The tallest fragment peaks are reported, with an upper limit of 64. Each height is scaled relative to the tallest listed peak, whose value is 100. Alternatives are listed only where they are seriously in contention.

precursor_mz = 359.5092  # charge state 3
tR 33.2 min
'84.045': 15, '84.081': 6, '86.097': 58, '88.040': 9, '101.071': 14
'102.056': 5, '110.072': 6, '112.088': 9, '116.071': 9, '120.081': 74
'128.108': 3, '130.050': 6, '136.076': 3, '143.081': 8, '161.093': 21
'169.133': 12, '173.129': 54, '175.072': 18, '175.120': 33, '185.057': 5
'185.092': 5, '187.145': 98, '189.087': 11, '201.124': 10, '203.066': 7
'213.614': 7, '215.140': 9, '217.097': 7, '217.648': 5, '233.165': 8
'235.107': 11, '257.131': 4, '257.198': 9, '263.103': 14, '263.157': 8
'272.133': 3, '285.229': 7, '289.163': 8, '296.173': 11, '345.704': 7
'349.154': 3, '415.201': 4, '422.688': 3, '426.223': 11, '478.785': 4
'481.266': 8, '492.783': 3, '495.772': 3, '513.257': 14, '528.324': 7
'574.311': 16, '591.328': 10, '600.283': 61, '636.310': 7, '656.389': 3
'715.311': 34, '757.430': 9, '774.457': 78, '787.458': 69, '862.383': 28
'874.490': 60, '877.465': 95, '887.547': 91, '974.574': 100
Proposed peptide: TLFDSSHNR (confidence 99%)
Modified residues: none
Formula: C45H69N15O16
Monoisotopic mass: 1075.5047 Da
Explained intensity: 35%
Bond coverage: 7 of 8
Protein match: Peptidyl-prolyl cis-trans isomerase FKBP9 (FKBP9, O95302)
Position in protein: 181-189
Annotated peaks: imm L/I at 86.10, imm D at 88.04, imm H at 110.07, imm R-NH3 at 112.09, imm F at 120.08, y1+ at 175.12, a2+ at 187.15, y3++ at 213.61, b2+ at 215.14, y4++ at 257.13, y2-NH3+ at 272.13, y2+ at 289.16, y6-H2O++ at 349.15, y7-H2O++ at 422.69, y3+ at 426.22, y4+ at 513.26, y5+ at 600.28, y6+ at 715.31, y7+ at 862.38

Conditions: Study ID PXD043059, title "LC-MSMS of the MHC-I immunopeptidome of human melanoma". Source species: Homo sapiens. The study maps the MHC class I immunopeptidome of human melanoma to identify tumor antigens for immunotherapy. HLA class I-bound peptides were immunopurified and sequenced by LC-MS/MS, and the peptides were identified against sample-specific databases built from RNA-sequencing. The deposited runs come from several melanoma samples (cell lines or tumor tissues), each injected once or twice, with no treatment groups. Peptides analyzed as is, no protease digest. The data come from orbitrap.